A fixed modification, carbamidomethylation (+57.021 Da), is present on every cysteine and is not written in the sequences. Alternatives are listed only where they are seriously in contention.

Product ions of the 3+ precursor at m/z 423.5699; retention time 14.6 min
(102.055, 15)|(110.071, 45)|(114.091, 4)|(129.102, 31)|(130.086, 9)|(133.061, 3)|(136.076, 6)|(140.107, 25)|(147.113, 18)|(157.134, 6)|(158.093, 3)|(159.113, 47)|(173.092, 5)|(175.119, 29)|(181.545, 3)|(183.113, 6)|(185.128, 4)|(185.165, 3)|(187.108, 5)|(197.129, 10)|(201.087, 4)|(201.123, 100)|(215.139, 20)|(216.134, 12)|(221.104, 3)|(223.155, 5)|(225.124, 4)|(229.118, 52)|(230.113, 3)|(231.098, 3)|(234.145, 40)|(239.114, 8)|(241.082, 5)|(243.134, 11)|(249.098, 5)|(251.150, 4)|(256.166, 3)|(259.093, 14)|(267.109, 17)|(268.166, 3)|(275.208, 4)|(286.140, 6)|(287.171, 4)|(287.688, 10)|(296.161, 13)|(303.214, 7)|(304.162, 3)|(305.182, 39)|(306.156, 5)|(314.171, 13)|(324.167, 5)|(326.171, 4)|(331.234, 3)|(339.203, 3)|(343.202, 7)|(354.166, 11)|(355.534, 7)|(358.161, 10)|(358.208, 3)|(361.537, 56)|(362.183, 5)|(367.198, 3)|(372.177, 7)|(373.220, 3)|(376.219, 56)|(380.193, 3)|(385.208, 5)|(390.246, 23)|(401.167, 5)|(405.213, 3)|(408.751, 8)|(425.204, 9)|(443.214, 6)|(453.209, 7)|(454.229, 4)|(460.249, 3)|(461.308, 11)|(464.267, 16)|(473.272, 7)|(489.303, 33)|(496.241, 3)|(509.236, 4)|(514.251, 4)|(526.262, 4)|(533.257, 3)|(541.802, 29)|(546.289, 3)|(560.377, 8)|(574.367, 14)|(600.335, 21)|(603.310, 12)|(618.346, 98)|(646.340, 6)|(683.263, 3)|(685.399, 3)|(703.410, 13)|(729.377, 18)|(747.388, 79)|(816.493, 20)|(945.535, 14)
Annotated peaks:
y1: 175.12
y2: 303.21
y3: 390.25
y4: 574.37
y4 2+: 287.69
y5: 703.41
y6: 816.49
y6 2+: 408.75
y7: 945.54
y7 2+: 473.27
y8 2+: 541.80
y8 3+: 361.54
b2: 187.11
b3: 324.17
b4: 453.21
y1-NH3: 158.09
y3-NH3: 373.22
y5-H2O: 685.40
y5-H2O 2+: 343.20
y7-H2O 2+: 464.27
b3-H2O: 306.16
a2: 159.11
internal ELE-H2O: 354.17
internal HEL-H2O: 362.18
internal ELE: 372.18
internal HEL: 380.19
internal HELE: 509.24
immonium E: 102.06
immonium H: 110.07
Assignment: SVHELEK(+56.03)SKR 90%
Chemical formula: C54H93N17O18
Error: -0.5 ppm
Explained intensity: 31%
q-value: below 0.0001
Protein: Myosin-9 (MYH9, P35579)
Residues: 1519-1528

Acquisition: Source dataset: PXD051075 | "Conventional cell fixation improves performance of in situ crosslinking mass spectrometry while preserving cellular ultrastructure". Species in the dataset: Escherichia coli and Homo sapiens. The study tests whether pre-fixing cells with 4% formaldehyde, optionally followed by Triton X-100 permeabilization, preserves cell structure and improves in situ protein labeling and crosslinking for crosslinking mass spectrometry. These runs are monovalent NHS-ester labeling experiments in A549 lung carcinoma cells, comparing live cells with formaldehyde-fixed and fixed plus permeabilized cells, to measure the percent of the proteome labeled. Sample conditions: strain: A549; material: cells; treatment: 4% formaldehyde fixation; dose: 1 mM labeling reagent; time: 30 min labeling; medium: Ham's F-12K with 10% FBS. Protease: trypsin. The peptide ions were fragmented by HCD; the mass spectrometer was Orbitrap Eclipse.